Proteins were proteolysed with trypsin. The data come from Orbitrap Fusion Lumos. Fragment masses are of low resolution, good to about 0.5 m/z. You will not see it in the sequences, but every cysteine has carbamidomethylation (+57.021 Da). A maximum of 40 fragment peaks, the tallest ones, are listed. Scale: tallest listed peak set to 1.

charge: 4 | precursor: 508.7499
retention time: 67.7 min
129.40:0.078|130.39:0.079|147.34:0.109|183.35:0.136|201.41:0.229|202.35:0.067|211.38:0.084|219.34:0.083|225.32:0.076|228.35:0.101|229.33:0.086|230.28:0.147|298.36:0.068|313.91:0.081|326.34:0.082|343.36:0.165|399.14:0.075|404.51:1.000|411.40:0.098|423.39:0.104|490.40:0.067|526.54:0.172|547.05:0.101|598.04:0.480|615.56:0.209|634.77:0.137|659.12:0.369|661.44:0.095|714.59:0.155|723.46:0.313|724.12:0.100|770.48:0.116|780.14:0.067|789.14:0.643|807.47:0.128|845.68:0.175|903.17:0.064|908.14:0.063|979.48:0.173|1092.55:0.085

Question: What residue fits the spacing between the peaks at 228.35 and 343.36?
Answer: A difference of 115.01 is observed; it matches aspartate (D), residue mass 115.03.

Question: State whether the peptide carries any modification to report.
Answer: None.

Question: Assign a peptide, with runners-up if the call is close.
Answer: LNDLMESHIGDIRDFEK [firm, 99%]

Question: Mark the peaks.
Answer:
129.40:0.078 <y1-H2O+>|130.39:0.079 <y1-NH3+>|147.34:0.109 <y1+>|183.35:0.136 <unknown>|201.41:0.229 <unknown>|202.35:0.067 <unknown>|211.38:0.084 <b2-NH3+>|219.34:0.083 <unknown>|225.32:0.076 <unknown>|228.35:0.101 <b2+>|229.33:0.086 <unknown>|230.28:0.147 <unknown>|298.36:0.068 <unknown>|313.91:0.081 <unknown>|326.34:0.082 <b3-NH3+>|343.36:0.165 <b3+>|399.14:0.075 <unknown>|404.51:1.000 <y6++>|411.40:0.098 <unknown>|423.39:0.104 <y3+>|490.40:0.067 <y8++>|526.54:0.172 <y13+++>|547.05:0.101 <y9++ or b10-H2O++>|598.04:0.480 <unknown>|615.56:0.209 <y10++>|634.77:0.137 <unknown>|659.12:0.369 <y11++>|661.44:0.095 <unknown>|714.59:0.155 <y12-H2O++>|723.46:0.313 <y12++>|724.12:0.100 <unknown>|770.48:0.116 <unknown>|780.14:0.067 <y13-H2O++>|789.14:0.643 <y13++>|807.47:0.128 <y6+>|845.68:0.175 <y14++>|903.17:0.064 <y15++>|908.14:0.063 <unknown>|979.48:0.173 <y8+>|1092.55:0.085 <y9+ or b10-H2O+>